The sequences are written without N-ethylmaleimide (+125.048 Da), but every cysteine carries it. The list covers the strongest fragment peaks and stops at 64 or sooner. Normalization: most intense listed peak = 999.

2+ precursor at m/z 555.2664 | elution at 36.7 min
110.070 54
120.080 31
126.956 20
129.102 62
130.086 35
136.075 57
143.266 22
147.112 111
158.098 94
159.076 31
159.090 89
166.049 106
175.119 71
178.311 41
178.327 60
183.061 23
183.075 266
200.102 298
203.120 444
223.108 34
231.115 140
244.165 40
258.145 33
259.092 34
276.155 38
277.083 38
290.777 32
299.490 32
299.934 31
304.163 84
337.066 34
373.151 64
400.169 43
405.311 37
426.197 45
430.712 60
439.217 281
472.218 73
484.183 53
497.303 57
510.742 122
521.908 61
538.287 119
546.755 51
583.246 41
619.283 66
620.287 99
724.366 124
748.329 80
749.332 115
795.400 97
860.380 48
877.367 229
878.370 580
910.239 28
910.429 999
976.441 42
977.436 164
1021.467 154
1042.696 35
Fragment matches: 910.429 is y7; 200.102 is b2; 439.217 is y3; 183.075 is b2-NH3; 1021.467 is y8-NH3; 724.366 is y5; 510.742 is y8-H2O++; 538.287 is y4; 147.112 is y1; 795.400 is y6; 159.090 is Imm-W; 472.218 is internal-DAWV; 373.151 is internal-DAW; 129.102 is y1-H2O; 136.075 is Imm-Y; 546.755 is p-NH3++; 276.155 is y2; 130.086 is y1-NH3; 258.145 is y2-H2O
Peptide candidates: {"AQDAWVYEK": 0.99}
Theoretical neutral mass: 1108.5189 Da | Precursor mass error: -0.6 ppm | Intensity explained: 48% | Cleavages seen: 7 of 8 | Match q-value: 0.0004 | From protein: Nucleoside diphosphate kinase (FGENESH: predicted gene_7.522, A0A0K3CM94) | Location: 141-149 | Protein's organism: Rhodotorula toruloides | Neutral mass: 1108.518 Da | Residues whose order the peaks leave open: A1-Q2
Likely interfering peptide: MVEEWEER (2+, m/z 554.24): 175.119 is y1; 231.115 is b2; 304.163 is y2; 619.283 is y4; 748.329 is y5; 877.367 is y6; 976.441 is y7

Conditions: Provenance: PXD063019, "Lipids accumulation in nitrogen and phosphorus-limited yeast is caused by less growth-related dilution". Organisms in this study: Yarrowia lipolytica and Rhodotorula toruloides. The sample: strain: IFO0880; material: cells; method: label-free data-dependent acquisition, Orbitrap Fusion Lumos. The proteins had been digested by trypsin. The method of fragmentation was HCD.